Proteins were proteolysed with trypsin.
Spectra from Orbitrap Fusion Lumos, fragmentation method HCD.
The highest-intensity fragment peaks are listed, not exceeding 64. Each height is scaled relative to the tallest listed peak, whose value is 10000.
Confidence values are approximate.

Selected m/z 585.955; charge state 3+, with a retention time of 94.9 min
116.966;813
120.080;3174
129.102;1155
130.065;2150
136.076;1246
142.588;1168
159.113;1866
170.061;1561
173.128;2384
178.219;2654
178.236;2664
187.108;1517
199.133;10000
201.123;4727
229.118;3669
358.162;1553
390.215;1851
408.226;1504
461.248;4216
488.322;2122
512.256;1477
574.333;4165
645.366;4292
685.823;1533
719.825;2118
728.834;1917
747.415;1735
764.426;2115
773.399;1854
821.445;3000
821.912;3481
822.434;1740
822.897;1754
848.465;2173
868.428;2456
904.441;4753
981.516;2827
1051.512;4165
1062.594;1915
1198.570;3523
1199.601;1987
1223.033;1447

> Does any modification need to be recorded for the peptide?
Modifications to report: none.

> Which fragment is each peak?
120.080 F immonium, 129.102 y_1-H2O, 173.128 a_2, 201.123 b_2, 358.162 int VEE, 390.215 y_3-H2O, 408.226 y_3, 719.825 y_11-H2O++, 728.834 y_11++, 773.399 y_6, 904.441 y_7, 1051.512 y_8, 1198.570 y_9

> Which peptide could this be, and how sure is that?
1. LSVEEFFMDLHNFK (99%)

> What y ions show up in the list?
y3, y6, y7, y8, y9 and y11.

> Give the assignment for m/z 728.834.
The m/z 728.834 peak is y_11++, meaning the last 11 residues (EEFFMDLHNFK), charge 2+.

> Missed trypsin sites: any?
No missed cleavages.

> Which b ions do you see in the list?
b2.